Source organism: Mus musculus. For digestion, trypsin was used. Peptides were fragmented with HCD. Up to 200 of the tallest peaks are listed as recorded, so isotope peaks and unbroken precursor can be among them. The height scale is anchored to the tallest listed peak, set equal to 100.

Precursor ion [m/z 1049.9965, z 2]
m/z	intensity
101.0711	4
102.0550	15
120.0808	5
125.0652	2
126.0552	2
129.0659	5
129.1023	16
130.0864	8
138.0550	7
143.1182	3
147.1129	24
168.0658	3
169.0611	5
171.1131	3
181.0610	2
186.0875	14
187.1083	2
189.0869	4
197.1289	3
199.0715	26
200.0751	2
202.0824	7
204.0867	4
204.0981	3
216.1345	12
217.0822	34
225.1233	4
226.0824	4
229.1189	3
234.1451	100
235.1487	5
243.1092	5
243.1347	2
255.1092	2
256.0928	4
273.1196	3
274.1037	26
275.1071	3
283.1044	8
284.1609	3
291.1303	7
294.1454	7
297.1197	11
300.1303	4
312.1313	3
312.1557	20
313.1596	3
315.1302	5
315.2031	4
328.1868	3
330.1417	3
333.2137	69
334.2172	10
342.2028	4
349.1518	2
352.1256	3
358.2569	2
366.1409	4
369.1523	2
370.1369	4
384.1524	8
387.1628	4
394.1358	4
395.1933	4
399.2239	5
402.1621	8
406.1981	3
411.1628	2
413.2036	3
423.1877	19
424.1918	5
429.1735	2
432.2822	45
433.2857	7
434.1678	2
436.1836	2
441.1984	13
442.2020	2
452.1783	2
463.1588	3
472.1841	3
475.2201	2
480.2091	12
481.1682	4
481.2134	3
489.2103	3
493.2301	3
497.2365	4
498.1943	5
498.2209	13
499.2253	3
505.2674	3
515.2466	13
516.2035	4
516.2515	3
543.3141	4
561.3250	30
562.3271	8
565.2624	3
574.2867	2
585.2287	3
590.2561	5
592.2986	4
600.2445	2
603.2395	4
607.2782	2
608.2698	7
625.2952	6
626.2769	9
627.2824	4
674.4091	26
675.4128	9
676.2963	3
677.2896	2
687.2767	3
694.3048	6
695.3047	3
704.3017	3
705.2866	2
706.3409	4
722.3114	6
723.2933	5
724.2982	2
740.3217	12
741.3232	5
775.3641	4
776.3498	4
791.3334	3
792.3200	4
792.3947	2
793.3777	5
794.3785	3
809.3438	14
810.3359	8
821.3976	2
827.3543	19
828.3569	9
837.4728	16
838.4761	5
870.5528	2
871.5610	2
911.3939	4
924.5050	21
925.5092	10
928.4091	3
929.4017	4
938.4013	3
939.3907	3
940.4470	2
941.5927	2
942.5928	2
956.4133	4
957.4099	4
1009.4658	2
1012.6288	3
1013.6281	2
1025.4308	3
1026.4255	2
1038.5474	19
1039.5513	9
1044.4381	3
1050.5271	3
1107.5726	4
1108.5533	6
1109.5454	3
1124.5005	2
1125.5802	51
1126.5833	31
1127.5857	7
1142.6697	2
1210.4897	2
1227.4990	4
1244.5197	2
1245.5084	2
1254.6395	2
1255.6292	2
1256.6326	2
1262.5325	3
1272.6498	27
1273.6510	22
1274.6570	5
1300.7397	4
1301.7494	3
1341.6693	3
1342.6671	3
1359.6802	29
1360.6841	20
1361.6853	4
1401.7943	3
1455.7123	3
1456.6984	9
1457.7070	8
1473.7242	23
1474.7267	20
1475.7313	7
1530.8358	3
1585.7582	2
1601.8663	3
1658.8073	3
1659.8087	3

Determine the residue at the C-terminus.
K = lysine.

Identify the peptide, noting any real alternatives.
(pyro)-QLSEGQNSFSNSYLEVVSK, confident

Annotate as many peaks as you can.
234.1451  y2
333.2137  y3
1125.5802  y10
432.2822  y4
217.0822  int. SE
1126.5833  y10 13C
561.3250  y5
1359.6802  y12
1272.6498  y11
199.0715  int. SE-H2O
274.1037  int. SEG
674.4091  y6
147.1129  y1
1473.7242  y13
1273.6510  y11 13C
924.5050  y8
312.1557  b3
1474.7267  y13 13C
1360.6841  y12 13C
1038.5474  y9
827.3543  b8
423.1877  b4-H2O
129.1023  y1-H2O
837.4728  y7
102.0550  imm E
809.3438  b8-H2O
186.0875  int. GQ
441.1984  b4
498.2209  b5
216.1345  y2-H2O
480.2091  b5-H2O
740.3217  b7
297.1197  int. EGQ-H2O
925.5092  y8 13C
334.2172  y3 13C
626.2769  b6
675.4128  y6 13C
1039.5513  y9 13C
828.3569  b8 13C
1456.6984  y13-NH3
562.3271  y5 13C
402.1621  int. SEGQ
130.0864  y1-NH3
1457.7070  y13-NH3 13C
433.2857  y4 13C
608.2698  b6-H2O
1475.7313  y13 13C2
294.1454  b3-H2O
202.0824  int. NS
1127.5857  y10 13C2
1108.5533  y10-NH3
722.3114  b7-H2O
315.1302  int. EGQ
838.4761  y7 13C
235.1487  y2 13C
243.1092  int. QN
741.3232  b7 13C
723.2933  b7-NH3
424.1918  b4-H2O 13C
120.0808  imm F
1274.6570  y11 13C2
101.0711  imm Q
342.2028  int. LEV
256.0928  int. SEG-H2O
387.1628  int. GQNS
300.1303  int. GQN
315.2031  y3-H2O
543.3141  y5-H2O
1361.6853  y12 13C2
956.4133  b9-H2O
189.0869  int. SE-CO
1107.5726  y10-H2O
225.1233  b2
957.4099  b9-H2O 13C
627.2824  b6 13C
1342.6671  y12-H2O 13C
284.1609  a3
1341.6693  y12-H2O
406.1981  int. YLE
330.1417  int. QNS
493.2301  int. SYLE
328.1868  int. EVV
197.1289  a2
1658.8073  y15
1455.7123  y13-H2O
229.1189  int. EV
313.1596  b3 13C
312.1313  int. QNS-H2O
1262.5325  b12
481.2134  b5-H2O 13C
1659.8087  y15 13C
505.2674  int. YLEV
499.2253  b5 13C
275.1071  int. SEG 13C
413.2036  a4
724.2982  b7-NH3 13C
243.1347  int. LE
349.1518  int. NSF
1245.5084  b12-NH3
429.1735  int. EGQN
452.1783  int. SNSY
200.0751  int. SE-H2O 13C
1244.5197  b12-H2O
1255.6292  y11-NH3
792.3947  y14-H2O 2+
1254.6395  y11-H2O
442.2020  b4 13C
1256.6326  y11-NH3 13C
821.3976  y15-NH3 2+
187.1083  int. VS
436.1836  int. NSFS

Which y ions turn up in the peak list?
y1, y2, y3, y4, y5, y6, y7, y8, y9, y10, y11, y12, y13 and y15.

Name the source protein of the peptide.
Expressed sequence AI182371 (AI182371, A2AS37), residues 99 to 117.

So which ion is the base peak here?
At m/z 234.1451: y2, corresponding to the last 2 residues (SK), charge 1+.

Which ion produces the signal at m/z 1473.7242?
What appears at m/z 1473.7242 is y13, namely the last 13 residues (NSFSNSYLEVVSK), charge 1+.